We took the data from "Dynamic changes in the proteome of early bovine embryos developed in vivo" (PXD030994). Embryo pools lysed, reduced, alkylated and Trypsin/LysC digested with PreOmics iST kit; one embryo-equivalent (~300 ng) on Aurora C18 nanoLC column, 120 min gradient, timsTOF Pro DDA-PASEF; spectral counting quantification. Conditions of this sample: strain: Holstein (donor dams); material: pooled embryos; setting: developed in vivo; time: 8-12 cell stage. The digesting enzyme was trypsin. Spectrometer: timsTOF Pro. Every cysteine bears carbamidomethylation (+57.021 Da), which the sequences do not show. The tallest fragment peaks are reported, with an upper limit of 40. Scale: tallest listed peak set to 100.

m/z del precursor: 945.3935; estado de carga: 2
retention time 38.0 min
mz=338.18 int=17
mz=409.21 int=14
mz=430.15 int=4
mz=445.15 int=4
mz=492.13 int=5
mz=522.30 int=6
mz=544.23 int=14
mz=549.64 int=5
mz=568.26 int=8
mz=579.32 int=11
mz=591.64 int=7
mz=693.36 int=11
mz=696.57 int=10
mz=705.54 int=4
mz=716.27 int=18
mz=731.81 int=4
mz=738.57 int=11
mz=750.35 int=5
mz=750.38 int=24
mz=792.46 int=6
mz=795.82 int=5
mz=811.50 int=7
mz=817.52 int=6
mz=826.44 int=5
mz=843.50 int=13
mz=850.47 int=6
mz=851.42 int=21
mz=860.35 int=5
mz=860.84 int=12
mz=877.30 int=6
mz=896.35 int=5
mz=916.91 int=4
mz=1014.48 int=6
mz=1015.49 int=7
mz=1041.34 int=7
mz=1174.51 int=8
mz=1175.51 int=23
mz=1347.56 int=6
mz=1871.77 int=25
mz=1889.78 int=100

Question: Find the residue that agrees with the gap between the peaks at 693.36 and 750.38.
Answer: The gap is 57.02, which matches glycine (G), residue mass 57.02.

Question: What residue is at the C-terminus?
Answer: Arginine [R].

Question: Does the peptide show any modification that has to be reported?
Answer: The answer is no.

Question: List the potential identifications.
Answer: VAEEDGDCYTGNGLAYR
Estimated confidence: high, 99%

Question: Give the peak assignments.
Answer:
ion	m/z
y2	338.18
y3	409.21
AEED internal	445.15
y4	522.30
b5	544.23
y5	579.32
y6	693.36
b7	716.27
y7	750.38
y14^2+	795.82
y8	851.42
y15^2+	860.35
y9	1014.48
y10	1174.51
prec	1889.78

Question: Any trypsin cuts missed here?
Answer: Missed sites: 0.

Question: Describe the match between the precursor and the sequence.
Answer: theoretical_mz=945.4022; error=-9.2 ppm.

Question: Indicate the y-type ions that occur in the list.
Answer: y2, y3, y4, y5, y6, y7, y8, y9, y10, y14 and y15.

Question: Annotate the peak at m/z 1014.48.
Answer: Ion: y9. m/z: 1014.48. Corresponds to the last 9 residues (YTGNGLAYR), charge 1+.